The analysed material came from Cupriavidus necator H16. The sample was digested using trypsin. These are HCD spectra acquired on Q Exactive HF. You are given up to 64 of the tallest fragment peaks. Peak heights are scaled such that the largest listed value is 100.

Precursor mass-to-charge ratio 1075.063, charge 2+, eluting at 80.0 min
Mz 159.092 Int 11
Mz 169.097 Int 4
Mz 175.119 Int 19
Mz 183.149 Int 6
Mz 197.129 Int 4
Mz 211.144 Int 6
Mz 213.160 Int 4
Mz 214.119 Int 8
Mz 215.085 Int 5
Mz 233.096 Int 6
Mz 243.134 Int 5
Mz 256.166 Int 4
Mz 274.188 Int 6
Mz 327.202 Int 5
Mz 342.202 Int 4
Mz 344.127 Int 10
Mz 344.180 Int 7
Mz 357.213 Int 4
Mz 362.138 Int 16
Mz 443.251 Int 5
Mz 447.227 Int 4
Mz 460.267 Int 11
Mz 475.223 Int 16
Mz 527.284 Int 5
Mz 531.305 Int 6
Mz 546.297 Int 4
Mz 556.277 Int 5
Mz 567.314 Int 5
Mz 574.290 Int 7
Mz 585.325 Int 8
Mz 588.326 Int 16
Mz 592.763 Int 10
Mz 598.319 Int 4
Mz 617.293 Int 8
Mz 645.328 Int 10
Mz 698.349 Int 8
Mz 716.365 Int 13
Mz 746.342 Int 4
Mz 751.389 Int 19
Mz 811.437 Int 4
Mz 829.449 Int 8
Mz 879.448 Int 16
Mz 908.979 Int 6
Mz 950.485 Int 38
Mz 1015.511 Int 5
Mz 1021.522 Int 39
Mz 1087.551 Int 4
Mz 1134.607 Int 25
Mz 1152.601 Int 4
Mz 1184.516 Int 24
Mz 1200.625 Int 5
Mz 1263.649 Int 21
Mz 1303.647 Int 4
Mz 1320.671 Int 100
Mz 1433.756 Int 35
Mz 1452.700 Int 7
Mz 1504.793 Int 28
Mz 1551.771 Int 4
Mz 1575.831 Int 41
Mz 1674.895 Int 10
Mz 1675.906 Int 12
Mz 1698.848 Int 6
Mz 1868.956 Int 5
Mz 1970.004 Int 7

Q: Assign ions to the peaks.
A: 175.12: y1 +R, 274.19: y2 +V, 460.27: y3 +W, 531.31: y4 +A, 588.33: y5 +G, 751.39: y6 +Y, 879.45: y7 +Q, 950.49: y8 +A, 1021.52: y9 +A, 1134.61: y10 +L, 1263.65: y11 +E, 1320.67: y12 +G, 1433.76: y13 +L, 1504.79: y14 +A, 1575.83: y15 +A, 1674.90: y16 +V, 233.10: b2 +MT, 362.14: b3 +E, 475.22: b4 +L, 574.29: b5 +V, 645.33: b6 +A, 716.37: b7 +A, 829.45: b8 +L, 1015.51: b10 +GE, 1303.65: y12-NH3, 215.09: b2-H2O, 344.13: b3-H2O, 556.28: b5-H2O, 698.35: b7-H2O, 811.44: b8-H2O, 447.23: a4, 546.30: a5, 213.16: LV internal, 243.13: EL internal, 256.17: AAL internal, 342.20: ELV internal, 344.18: TEL internal, 443.25: TELV internal, 159.09: imm. W, 1675.91: y16 isotope

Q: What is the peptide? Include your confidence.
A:
  MTELVAALGELAAQYGAWVR: confident, 99%

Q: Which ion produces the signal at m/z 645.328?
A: The ion observed at m/z 645.328 is b6. It represents the first 6 residues (MTELVA), charge 1+.

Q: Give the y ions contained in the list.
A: y1, y2, y3, y4, y5, y6, y7, y8, y9, y10, y11, y12, y13, y14, y15 and y16.

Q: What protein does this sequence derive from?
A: Ribosomal protein uS12 methylthiotransferase RimO (rimO, Q0KBP2), residues 214 to 233.

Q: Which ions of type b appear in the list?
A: b2, b3, b4, b5, b6, b7, b8 and b10.